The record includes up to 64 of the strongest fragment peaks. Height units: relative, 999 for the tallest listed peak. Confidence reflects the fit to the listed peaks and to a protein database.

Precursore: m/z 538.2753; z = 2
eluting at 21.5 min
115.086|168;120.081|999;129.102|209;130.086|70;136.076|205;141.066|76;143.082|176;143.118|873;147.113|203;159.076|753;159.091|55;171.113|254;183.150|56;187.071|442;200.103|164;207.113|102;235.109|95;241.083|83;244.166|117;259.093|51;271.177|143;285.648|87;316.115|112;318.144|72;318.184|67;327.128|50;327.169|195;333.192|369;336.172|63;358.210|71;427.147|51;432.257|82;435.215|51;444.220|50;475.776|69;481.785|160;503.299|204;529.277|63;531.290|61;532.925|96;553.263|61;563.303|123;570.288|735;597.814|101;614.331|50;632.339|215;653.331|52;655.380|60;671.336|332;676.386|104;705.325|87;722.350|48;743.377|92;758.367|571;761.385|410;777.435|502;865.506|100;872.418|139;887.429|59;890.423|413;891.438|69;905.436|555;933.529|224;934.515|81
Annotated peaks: 120.08 imm(F) | 143.12 a(2)+ | 570.29 y(5)+ | 758.37 y(7)+ | 905.44 y(8)+ | 671.34 y(6)+ | 171.11 b(2)+ | 129.10 y(1)-H2O+ | 147.11 y(1)+ | 327.17 y(6)-H2O++ | 244.17 y(2)+ | 207.11 FS-CO internal | 235.11 FS internal | 285.65 y(5)++ | 358.21 y(3)+ | 130.09 y(1)-NH3+ | 318.18 b(3)+ | 336.17 y(6)++ | 553.26 y(5)-NH3+ | 887.43 y(8)-H2O+ | 653.33 y(6)-H2O+ | 327.13 PDN internal | 444.22 y(8)-H2O++
Sequence: GIFSTPDNPK (confidence 99%)
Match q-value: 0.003
Neutral mass: 1074.536 Da
Residues the ladder does not order: G1-I2, P6-D7

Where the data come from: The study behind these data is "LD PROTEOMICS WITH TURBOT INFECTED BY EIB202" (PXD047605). Sampled organism(s): Scophthalmus maximus. Experimental condition: material: liver lipid droplets; time: 48 hours post-injection; treatment: PBS injection (control). The digest was prepared with trypsin. Data were collected with HCD fragmentation on Q Exactive HF.